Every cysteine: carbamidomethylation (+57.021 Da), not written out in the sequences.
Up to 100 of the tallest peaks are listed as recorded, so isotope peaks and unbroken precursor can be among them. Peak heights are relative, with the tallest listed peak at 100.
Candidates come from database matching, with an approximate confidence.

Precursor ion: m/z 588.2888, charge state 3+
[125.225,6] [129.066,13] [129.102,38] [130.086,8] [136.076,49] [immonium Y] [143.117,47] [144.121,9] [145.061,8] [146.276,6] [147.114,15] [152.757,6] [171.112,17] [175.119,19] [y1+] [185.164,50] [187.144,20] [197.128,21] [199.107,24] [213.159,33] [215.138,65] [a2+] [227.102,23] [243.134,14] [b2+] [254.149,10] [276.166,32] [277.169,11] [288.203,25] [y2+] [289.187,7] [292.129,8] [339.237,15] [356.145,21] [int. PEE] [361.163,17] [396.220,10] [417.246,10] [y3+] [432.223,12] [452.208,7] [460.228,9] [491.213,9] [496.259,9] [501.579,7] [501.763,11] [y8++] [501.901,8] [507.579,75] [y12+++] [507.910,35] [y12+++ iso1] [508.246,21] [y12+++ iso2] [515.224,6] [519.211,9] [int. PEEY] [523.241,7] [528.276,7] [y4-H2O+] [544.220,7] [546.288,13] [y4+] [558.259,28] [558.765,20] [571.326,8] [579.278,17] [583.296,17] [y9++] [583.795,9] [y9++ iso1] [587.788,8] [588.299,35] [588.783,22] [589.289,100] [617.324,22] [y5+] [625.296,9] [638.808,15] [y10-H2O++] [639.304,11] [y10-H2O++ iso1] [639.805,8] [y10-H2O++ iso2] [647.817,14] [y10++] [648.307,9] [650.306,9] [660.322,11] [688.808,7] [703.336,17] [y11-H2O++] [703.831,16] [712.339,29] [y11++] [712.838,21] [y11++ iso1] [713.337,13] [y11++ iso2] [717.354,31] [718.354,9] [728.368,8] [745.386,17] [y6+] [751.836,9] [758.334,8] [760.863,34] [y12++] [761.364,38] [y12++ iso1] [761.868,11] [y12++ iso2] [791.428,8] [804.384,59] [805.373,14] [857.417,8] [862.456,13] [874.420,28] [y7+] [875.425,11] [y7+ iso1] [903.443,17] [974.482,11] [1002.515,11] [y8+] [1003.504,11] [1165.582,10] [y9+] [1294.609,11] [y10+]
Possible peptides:
- EIPEEYKEQAEELR, 99%
Mods: none | Elemental formula: C76H119N19O29 | Monoisotopic mass: 1761.8421 Da | Error: +1.4 ppm | Share of listed intensity explained: 41% | Bond coverage: 12 of 13 | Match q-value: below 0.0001 | Protein match: Elongation factor G (fusA, A0ABN3ZF15) | Position in protein: 198-211 | Neutral mass: 1761.845 Da

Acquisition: This sample is of Bacillus atrophaeus ATCC 9372 origin. Conditions of this sample: strain: ATCC 9372; material: spores; extract: SDS-PAGE single band, trypsin digest. Proteolysis: trypsin. Acquisition instrument: Q Exactive HF.